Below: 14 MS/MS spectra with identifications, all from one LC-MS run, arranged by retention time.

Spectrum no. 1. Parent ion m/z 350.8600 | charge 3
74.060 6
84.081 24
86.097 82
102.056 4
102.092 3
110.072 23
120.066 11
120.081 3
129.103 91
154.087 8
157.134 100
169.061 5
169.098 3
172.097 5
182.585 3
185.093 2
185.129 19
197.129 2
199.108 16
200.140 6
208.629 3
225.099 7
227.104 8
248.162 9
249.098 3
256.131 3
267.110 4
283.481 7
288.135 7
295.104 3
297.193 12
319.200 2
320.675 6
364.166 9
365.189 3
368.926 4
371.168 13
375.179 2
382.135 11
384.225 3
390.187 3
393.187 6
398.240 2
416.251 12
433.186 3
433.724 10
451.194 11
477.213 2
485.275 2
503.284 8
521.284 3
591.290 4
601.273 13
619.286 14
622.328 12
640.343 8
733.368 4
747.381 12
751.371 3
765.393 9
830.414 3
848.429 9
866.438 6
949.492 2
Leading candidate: ALPEHSPAKT [very high]
Modified residues: none
Calculated monoisotopic mass: 1049.5506 Da
Intensity explained: 66%
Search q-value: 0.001
Fragment assignments:
  157.134 a2
  86.097 imm L/I
  84.081 imm K-NH3
  110.072 imm H
  185.129 b2
  199.108 PE-CO internal
  619.286 PEHSPA internal
  416.251 y4
  622.328 y6-H2O
  297.193 PAK internal
  120.066 y1
  451.194 PEHS internal
  433.724 y8²⁺
  848.429 y8-H2O
  248.162 y2
  503.284 y5
  227.104 PE internal
  640.343 y6
  225.099 HS internal
  393.187 HSPA internal
  320.675 y6²⁺
  74.060 imm T
  200.140 AK internal
  866.438 y8
  102.056 y1-H2O
  267.110 EH internal
  208.629 y4²⁺
  751.371 y7-H2O
  169.098 PA internal
  384.225 SPAK internal
  256.131 SPA internal
  249.098 EH-H2O internal
  319.200 y3
  398.240 y4-H2O
  185.093 SP internal
  485.275 y5-H2O

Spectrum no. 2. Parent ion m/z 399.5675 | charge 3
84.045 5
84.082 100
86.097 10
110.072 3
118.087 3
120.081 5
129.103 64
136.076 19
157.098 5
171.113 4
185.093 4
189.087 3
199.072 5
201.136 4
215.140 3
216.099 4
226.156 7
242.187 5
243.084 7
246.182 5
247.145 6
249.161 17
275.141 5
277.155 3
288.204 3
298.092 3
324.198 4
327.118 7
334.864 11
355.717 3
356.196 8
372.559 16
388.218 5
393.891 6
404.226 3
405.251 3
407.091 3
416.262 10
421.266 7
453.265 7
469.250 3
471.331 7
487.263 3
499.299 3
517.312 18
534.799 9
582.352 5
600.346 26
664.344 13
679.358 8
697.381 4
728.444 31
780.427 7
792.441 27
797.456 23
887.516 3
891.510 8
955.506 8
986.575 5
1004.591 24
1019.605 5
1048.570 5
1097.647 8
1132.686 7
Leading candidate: KYLKM[Oxidation]TQRI [very high]
Modified residues: oxidation on M5
Calculated monoisotopic mass: 1195.6747 Da
Intensity explained: 51%
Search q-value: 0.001
Fragment assignments:
  84.082 imm K-NH3
  728.444 y6-CH4SO
  792.441 y6
  600.346 y5-CH4SO
  1004.591 y8-CH4SO
  136.076 imm Y
  517.312 y4
  664.344 y5
  416.262 y3
  86.097 imm L/I
  534.799 y8²⁺
  453.265 y7²⁺
  421.266 y7-CH4SO²⁺
  393.891 prec-NH3³⁺
  84.045 imm Q-NH3
  275.141 b2-NH3
  1048.570 b8-NH3
  887.516 y7-H2O
  499.299 y4-H2O
  405.251 b3
  288.204 y2

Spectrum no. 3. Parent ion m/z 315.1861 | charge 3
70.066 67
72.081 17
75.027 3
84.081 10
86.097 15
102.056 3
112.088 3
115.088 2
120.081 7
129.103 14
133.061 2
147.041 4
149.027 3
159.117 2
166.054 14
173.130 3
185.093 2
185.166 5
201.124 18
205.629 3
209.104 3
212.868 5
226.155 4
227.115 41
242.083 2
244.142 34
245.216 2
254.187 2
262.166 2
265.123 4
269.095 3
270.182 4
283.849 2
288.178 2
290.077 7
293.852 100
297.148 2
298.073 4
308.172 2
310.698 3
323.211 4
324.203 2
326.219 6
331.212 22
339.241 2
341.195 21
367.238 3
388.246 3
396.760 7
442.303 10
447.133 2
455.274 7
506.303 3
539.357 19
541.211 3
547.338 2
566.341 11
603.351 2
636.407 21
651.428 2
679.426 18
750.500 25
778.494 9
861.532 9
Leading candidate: SRPPKLVM[Oxidation] [very high]
Modified residues: oxidation on M8
Calculated monoisotopic mass: 942.5321 Da
Intensity explained: 78%
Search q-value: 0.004
Fragment assignments:
  293.852 prec-CH4SO³⁺
  70.066 imm P
  227.115 b2-NH3
  244.142 b2
  750.500 a7
  331.212 b6-H2O²⁺
  341.195 b3
  636.407 y6-CH4SO
  539.357 y5-CH4SO
  201.124 y2-CH4SO
  679.426 b6
  72.081 imm V
  86.097 imm L/I
  166.054 y1
  566.341 b5
  442.303 y4-CH4SO
  84.081 imm K-NH3
  778.494 b7
  323.211 PPK internal
  226.155 PK internal
  265.123 y2
  112.088 imm R-NH3
  506.303 y4
  102.056 y1-CH4SO
  651.428 a6
  339.241 PKL internal
  603.351 y5

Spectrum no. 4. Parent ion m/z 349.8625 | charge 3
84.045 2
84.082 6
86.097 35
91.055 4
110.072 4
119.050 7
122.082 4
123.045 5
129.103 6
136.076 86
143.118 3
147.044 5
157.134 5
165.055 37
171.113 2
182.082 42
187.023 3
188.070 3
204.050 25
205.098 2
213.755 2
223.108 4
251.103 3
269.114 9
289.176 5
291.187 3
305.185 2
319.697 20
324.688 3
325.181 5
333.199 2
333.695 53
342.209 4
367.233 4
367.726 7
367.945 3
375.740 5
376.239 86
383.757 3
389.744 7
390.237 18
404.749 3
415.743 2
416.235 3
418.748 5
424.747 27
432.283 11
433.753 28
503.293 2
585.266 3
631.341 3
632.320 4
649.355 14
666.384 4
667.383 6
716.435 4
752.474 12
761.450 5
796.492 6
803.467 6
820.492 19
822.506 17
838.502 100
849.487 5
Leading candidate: QRRPAGISY [very high]
Modified residues: none
Calculated monoisotopic mass: 1046.5621 Da
Intensity explained: 42%
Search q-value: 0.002
Fragment assignments:
  136.076 imm Y
  333.695 b6²⁺
  182.082 y1
  86.097 imm L/I
  433.753 b8²⁺
  424.747 b8-H2O²⁺
  390.237 b7²⁺
  649.355 b6-NH3
  269.114 y2
  761.450 b7-H2O
  325.181 b6-NH3²⁺
  666.384 b6
  143.118 GI-CO internal
  251.103 y2-H2O
  324.688 b6-H2O²⁺
  171.113 GI internal
  84.045 imm Q-NH3
  305.185 b5²⁺

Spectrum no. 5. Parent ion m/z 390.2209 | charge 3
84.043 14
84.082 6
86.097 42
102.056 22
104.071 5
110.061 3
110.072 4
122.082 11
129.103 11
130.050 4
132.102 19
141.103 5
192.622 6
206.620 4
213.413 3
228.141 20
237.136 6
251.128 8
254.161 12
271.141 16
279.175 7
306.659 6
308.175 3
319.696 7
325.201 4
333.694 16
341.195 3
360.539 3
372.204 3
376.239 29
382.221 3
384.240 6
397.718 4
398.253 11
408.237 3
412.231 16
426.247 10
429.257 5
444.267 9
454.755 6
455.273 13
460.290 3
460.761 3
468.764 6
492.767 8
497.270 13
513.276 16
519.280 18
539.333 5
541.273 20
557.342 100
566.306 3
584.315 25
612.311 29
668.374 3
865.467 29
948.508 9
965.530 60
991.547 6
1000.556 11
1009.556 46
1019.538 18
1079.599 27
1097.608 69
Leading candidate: PRASAEPTLRA [very high]
Modified residues: none
Calculated monoisotopic mass: 1167.6360 Da
Intensity explained: 36%
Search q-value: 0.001
Fragment assignments:
  557.342 y5
  86.097 imm L/I
  612.311 b6
  1079.599 b10
  584.315 a6
  102.056 imm E
  412.231 b4
  84.043 imm E-H2O
  254.161 b2
  279.175 y5²⁺
  237.136 b2-NH3
  306.659 b6²⁺
  539.333 y5-H2O
  325.201 b3
  206.620 b4²⁺
  460.290 y4
  668.374 y6-H2O
  308.175 b3-NH3

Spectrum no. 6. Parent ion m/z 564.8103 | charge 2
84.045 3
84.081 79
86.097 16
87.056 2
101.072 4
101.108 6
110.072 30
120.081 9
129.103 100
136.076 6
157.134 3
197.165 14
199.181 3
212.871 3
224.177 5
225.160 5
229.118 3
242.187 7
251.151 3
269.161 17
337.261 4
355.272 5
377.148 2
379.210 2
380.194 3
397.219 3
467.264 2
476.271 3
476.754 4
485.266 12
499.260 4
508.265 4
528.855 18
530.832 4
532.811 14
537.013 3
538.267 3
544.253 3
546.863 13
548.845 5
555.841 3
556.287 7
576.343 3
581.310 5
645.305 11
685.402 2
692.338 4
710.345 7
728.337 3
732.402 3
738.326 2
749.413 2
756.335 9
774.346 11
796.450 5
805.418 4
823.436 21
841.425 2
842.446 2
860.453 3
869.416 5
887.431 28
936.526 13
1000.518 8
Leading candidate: KLLETM[Oxidation]QHL [very high]
Modified residues: oxidation on M6
Calculated monoisotopic mass: 1127.6009 Da
Intensity explained: 56%
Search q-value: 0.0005
Fragment assignments:
  84.081 imm K-NH3
  110.072 imm H
  887.431 y7
  823.436 y7-CH4SO
  269.161 y2
  86.097 imm L/I
  532.811 prec-CH4SO²⁺
  774.346 y6
  645.305 y5
  756.335 y6-H2O
  1000.518 y8
  242.187 b2
  710.345 y6-CH4SO
  556.287 prec-NH3²⁺
  101.108 a1
  869.416 y7-H2O
  224.177 b2-H2O
  355.272 b3
  225.160 b2-NH3
  337.261 b3-H2O
  499.260 b8²⁺
  101.072 imm Q
  860.453 b7
  84.045 imm E-H2O
  380.194 y3-NH3
  397.219 y3
  732.402 b6
  544.253 y4
  251.151 y2-H2O
  379.210 y3-H2O
  377.148 TM[Oxidation]Q internal
  842.446 b7-H2O

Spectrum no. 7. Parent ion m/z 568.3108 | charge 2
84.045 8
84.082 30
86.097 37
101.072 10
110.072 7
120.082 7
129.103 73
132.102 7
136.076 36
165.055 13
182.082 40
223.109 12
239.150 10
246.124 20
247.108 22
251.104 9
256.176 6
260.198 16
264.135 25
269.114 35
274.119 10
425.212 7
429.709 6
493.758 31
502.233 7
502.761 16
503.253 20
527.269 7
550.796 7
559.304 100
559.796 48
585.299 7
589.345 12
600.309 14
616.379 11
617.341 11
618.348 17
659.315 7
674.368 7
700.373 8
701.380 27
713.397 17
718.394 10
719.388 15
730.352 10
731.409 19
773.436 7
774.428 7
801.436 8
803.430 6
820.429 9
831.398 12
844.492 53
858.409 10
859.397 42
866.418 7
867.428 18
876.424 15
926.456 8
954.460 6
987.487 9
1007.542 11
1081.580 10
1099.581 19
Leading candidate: QYLDRAEKL [very high]
Modified residues: none
Calculated monoisotopic mass: 1134.6033 Da
Intensity explained: 51%
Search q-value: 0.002
Fragment assignments:
  559.304 prec-H2O²⁺
  844.492 y7
  559.796 prec-NH3²⁺
  859.397 b7-NH3
  86.097 imm L/I
  136.076 imm Y
  493.758 b8-H2O²⁺
  84.082 imm K-NH3
  264.135 a2
  731.409 y6
  713.397 y6-H2O
  260.198 y2
  502.761 b8²⁺
  876.424 b7
  616.379 y5
  858.409 b7-H2O
  730.352 b6-NH3
  101.072 a1
  274.119 b2-H2O
  987.487 b8-NH3
  84.045 imm E-H2O
  132.102 y1
  502.233 b4-H2O
  659.315 b5-NH3
  429.709 b7-H2O²⁺

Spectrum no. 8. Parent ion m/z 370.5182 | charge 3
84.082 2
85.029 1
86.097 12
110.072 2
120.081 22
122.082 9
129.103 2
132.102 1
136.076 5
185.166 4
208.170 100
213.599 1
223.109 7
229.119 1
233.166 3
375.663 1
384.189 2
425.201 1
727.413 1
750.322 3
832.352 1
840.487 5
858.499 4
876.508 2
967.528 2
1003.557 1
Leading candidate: FLVDNHHEV [high]
Modified residues: none
Calculated monoisotopic mass: 1108.5302 Da
Intensity explained: 25%
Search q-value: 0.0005
Fragment assignments:
  120.081 imm F
  86.097 imm L/I
  233.166 a2
  750.322 y6
  110.072 imm H
  384.189 y3
  375.663 y6²⁺
  229.119 y2-H2O
  832.352 y7-NH3
  425.201 y7²⁺

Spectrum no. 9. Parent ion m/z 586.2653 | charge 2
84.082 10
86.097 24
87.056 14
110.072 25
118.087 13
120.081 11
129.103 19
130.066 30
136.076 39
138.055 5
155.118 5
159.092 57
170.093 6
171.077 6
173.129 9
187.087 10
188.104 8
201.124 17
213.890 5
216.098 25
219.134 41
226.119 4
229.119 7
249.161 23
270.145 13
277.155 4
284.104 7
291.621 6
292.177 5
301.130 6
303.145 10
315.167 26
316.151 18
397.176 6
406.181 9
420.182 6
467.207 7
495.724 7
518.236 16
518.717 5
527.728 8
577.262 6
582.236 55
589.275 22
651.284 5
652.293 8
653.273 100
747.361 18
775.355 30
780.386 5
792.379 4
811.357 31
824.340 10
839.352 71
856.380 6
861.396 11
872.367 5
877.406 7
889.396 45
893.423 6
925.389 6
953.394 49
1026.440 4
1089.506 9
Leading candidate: RYM[Oxidation]DAWNTV [very high]
Modified residues: oxidation on M3
Calculated monoisotopic mass: 1170.5128 Da
Intensity explained: 68%
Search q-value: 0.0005
Fragment assignments:
  653.273 b5
  839.352 b6
  159.092 imm W
  582.236 b4
  953.394 b7
  889.396 b7-CH4SO
  219.134 y2
  136.076 imm Y
  811.357 a6
  775.355 b6-CH4SO
  315.167 y3-H2O
  216.098 NT internal
  589.275 b5-CH4SO
  316.151 y3-NH3
  201.124 y2-H2O
  518.236 b4-CH4SO
  87.056 imm N
  118.087 y1
  303.145 b2-NH3
  527.728 b8²⁺
  188.104 NT-CO internal
  467.207 b3
  301.130 WN internal
  420.182 b6²⁺
  291.621 b4²⁺
  577.262 prec-H2O²⁺
  518.717 b8-H2O²⁺
  292.177 a2

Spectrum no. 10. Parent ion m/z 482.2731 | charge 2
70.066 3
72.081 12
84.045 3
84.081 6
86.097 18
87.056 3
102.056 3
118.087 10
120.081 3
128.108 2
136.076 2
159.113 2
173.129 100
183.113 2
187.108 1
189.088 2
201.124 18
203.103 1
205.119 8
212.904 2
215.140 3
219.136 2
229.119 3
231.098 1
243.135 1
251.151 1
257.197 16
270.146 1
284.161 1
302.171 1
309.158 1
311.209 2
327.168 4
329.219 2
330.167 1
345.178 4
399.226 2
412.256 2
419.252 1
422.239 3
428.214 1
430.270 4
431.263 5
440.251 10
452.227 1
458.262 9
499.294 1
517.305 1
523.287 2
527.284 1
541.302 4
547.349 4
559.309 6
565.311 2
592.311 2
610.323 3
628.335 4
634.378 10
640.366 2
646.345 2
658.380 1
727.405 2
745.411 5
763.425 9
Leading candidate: SLESKLTSV [very high]
Modified residues: none
Calculated monoisotopic mass: 962.5284 Da
Intensity explained: 72%
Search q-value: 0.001
Fragment assignments:
  173.129 a2
  86.097 imm L/I
  201.124 b2
  72.081 imm V
  118.087 y1
  634.378 y6
  458.262 LESK internal
  763.425 y7
  205.119 y2
  84.081 imm K-NH3
  745.411 y7-H2O
  345.178 ESK internal
  430.270 SKLT internal
  547.349 y5
  327.168 ESK-H2O internal
  102.056 imm E
  215.140 LT internal
  84.045 imm E-H2O
  311.209 SKL-H2O internal
  329.219 SKL internal
  640.366 b6-H2O
  183.113 b2-H2O
  189.088 TS internal
  527.284 b5-H2O
  302.171 a3
  330.167 b3
  658.380 b6
  419.252 y4
  243.135 LE internal
  187.108 y2-H2O

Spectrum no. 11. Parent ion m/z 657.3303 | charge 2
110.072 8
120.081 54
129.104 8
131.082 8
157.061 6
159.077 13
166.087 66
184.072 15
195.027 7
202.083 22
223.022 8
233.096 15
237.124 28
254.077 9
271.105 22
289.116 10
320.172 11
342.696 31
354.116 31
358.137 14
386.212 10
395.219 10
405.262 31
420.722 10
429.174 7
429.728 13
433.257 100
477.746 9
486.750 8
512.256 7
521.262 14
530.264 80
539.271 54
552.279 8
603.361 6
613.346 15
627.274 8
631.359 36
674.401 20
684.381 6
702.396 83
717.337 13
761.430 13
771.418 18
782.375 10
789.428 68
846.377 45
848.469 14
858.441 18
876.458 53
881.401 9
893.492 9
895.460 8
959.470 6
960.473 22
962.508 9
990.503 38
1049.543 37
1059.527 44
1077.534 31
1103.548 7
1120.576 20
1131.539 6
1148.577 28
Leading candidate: RYLPTASSNSAF [very high]
Modified residues: none
Calculated monoisotopic mass: 1312.6412 Da
Intensity explained: 80%
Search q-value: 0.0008
Fragment assignments:
  433.257 b3
  702.396 b6
  530.264 b10-H2O²⁺
  789.428 b7
  166.087 y1
  539.271 b10²⁺
  120.081 imm F
  876.458 b8
  1059.527 b10-H2O
  990.503 b9
  1049.543 a10
  631.359 b5
  405.262 a3
  342.696 b6-H2O²⁺
  1077.534 b10
  1148.577 b11
  237.124 y2
  202.083 SN internal
  271.105 SSN-H2O internal
  674.401 a6
  1120.576 a11
  858.441 b8-H2O
  771.418 b7-H2O
  613.346 b5-H2O
  184.072 SN-H2O internal
  848.469 a8
  159.077 AS internal
  761.430 a7
  429.728 b8-H2O²⁺
  320.172 b2
  289.116 SSN internal
  395.219 b7²⁺
  386.212 b7-H2O²⁺
  962.508 a9
  881.401 y9
  131.082 AS-CO internal
  486.750 b9-H2O²⁺
  1131.539 b11-NH3
  684.381 b6-H2O
  603.361 a5

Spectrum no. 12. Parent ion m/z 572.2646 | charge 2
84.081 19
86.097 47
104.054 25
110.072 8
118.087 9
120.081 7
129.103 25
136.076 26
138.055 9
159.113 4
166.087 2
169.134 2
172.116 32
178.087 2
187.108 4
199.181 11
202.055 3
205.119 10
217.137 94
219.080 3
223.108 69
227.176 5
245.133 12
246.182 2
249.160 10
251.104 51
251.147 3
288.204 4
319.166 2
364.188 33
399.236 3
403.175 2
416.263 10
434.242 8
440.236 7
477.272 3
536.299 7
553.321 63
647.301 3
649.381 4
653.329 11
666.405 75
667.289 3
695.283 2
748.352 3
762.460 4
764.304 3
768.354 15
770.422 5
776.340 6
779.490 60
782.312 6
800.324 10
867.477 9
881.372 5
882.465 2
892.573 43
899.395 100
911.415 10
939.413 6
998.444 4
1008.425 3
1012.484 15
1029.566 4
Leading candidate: MIMDREYSV [very high]
Modified residues: none
Calculated monoisotopic mass: 1142.5100 Da
Intensity explained: 38%
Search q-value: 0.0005
Fragment assignments:
  899.395 y7
  217.137 a2
  86.097 imm L/I
  136.076 imm Y
  104.054 imm M
  768.354 y6
  1012.484 y8
  245.133 b2
  653.329 y5
  205.119 y2
  911.415 a7
  118.087 y1
  939.413 b7
  776.340 b6
  187.108 y2-H2O
  748.352 a6
  647.301 b5
  1008.425 b8-H2O
  403.175 MDR internal

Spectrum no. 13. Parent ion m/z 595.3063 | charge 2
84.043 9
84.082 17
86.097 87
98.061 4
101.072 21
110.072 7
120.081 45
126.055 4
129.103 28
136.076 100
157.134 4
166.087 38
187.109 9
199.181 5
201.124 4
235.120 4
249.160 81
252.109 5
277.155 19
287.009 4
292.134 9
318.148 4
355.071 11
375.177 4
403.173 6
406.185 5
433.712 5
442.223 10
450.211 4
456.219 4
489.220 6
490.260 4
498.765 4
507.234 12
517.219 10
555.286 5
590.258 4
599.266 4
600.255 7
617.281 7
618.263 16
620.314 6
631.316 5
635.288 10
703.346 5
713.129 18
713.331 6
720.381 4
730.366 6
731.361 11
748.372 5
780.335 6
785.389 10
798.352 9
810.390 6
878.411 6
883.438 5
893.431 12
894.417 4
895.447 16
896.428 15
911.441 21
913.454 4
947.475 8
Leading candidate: LYQGPHNTLF [very high]
Modified residues: none
Calculated monoisotopic mass: 1188.5928 Da
Intensity explained: 63%
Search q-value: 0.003
Fragment assignments:
  136.076 imm Y
  86.097 imm L/I
  249.160 a2
  120.081 imm F
  166.087 y1
  911.441 b8
  101.072 imm Q
  277.155 b2
  895.447 y8-H2O
  896.428 y8-NH3
  893.431 b8-H2O
  785.389 y7
  84.043 imm Q-NH3
  110.072 imm H
  810.390 b7
  252.109 HN internal
  631.316 y5
  406.185 GPHN internal
  883.438 a8
  456.219 b8²⁺
  235.120 PH internal
  913.454 y8
  894.417 b8-NH3
  450.211 PHNT internal

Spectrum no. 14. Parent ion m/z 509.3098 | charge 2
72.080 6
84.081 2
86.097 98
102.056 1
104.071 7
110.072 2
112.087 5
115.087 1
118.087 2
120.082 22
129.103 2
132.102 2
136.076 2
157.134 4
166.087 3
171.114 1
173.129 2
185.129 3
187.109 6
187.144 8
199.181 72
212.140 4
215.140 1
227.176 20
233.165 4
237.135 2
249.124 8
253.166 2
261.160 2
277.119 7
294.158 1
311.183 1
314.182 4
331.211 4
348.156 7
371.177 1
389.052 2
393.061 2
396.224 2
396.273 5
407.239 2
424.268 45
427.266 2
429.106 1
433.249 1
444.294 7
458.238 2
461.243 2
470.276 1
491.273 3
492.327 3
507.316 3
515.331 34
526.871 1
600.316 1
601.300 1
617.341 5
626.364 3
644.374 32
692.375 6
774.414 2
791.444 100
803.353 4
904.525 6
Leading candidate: IIFEAIRGV [very high]
Modified residues: none
Calculated monoisotopic mass: 1016.6019 Da
Intensity explained: 77%
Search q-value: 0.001
Fragment assignments:
  791.444 y7
  86.097 imm L/I
  199.181 a2
  515.331 y5
  644.374 y6
  120.082 imm F
  227.176 b2
  249.124 FE-CO internal
  277.119 FE internal
  444.294 y4
  348.156 FEA internal
  72.080 imm V
  904.525 y8
  112.087 imm R-NH3
  157.134 AI-CO internal
  331.211 y3
  314.182 y3-NH3
  233.165 IF-CO internal
  185.129 AI internal
  626.364 y6-H2O
  461.243 IFEA internal
  261.160 IF internal
  118.087 y1
  427.266 y4-NH3
  774.414 y7-NH3
  396.224 y7²⁺
  102.056 imm E
  470.276 EAIR internal

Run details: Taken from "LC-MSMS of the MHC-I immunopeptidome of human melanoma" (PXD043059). Sample organism: Homo sapiens. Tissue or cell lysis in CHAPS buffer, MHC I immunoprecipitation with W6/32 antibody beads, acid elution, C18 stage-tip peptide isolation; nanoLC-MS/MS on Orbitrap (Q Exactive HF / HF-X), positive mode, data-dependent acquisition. Recorded for this sample: extract: MHC class I immunoprecipitated peptides. Take into account that no protease digestion was applied to these peptides.